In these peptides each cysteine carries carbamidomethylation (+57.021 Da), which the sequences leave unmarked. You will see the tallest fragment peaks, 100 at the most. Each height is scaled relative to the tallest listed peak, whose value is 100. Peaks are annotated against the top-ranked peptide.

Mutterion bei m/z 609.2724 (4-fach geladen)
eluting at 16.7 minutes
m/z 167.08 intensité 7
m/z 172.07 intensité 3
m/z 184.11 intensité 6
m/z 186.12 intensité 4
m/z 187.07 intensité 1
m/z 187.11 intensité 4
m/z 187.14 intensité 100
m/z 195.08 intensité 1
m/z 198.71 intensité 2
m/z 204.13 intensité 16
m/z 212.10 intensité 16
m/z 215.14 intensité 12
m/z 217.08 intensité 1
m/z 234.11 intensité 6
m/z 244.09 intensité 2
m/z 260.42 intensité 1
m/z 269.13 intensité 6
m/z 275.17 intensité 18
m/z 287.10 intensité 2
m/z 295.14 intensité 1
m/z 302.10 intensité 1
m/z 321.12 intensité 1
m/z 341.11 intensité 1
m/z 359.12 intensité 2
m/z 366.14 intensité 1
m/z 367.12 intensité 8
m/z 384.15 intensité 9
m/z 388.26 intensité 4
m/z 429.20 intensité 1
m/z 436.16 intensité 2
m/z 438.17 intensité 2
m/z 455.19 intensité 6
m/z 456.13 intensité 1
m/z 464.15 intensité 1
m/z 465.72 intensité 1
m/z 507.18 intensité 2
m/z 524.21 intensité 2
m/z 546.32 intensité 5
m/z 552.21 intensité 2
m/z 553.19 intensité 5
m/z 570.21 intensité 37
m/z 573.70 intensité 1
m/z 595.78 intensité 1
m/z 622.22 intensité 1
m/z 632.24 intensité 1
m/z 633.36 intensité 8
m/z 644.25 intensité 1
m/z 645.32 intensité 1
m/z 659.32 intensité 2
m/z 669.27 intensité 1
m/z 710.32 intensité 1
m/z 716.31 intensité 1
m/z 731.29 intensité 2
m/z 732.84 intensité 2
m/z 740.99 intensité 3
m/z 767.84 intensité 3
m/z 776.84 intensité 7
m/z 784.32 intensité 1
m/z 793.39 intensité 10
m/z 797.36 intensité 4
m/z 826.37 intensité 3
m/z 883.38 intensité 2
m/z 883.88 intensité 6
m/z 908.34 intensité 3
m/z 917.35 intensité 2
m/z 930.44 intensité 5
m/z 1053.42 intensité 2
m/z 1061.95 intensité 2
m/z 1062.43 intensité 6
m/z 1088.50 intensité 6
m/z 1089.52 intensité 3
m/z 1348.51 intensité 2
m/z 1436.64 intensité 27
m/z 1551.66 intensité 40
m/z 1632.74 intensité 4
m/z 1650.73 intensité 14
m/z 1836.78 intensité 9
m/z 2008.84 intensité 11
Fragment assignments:
204.13  y2+
275.17  y3+
388.26  y4+
546.32  y6+
633.36  y7+
793.39  y8+
930.44  y9+
465.72  y9++
1088.50  y11+
1436.64  y15+
1551.66  y16+
1650.73  y17+
883.38  y18++
1836.78  y19+
2008.84  y21+
1061.95  y22++
215.14  b2+
186.12  y2-H2O+
187.11  y2-NH3+
187.14  a2+
172.07  NG internal
184.11  PN-CO internal
187.07  DA internal
212.10  PN internal
244.09  GDA internal
269.13  PNG internal
287.10  NGD internal
302.10  DAD internal
359.12  GDAD internal
384.15  PNGD internal
455.19  PNGDA internal
570.21  PNGDAD internal
First choice: TIPNGDADVDGN[-17.0265]GHGTHCSGTIAGK, probability 0.70

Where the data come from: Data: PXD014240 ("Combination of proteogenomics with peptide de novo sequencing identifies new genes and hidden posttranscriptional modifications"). Sample source (organism): Sordaria macrospora. Experimental condition: strain: R19027 (wild type); genotype: wild type; genome: PRJNA391581; material: mycelium; time: 7 days; medium: BMM liquid medium; method: trypsin digestion, pH 8. The enzyme used for digestion was trypsin.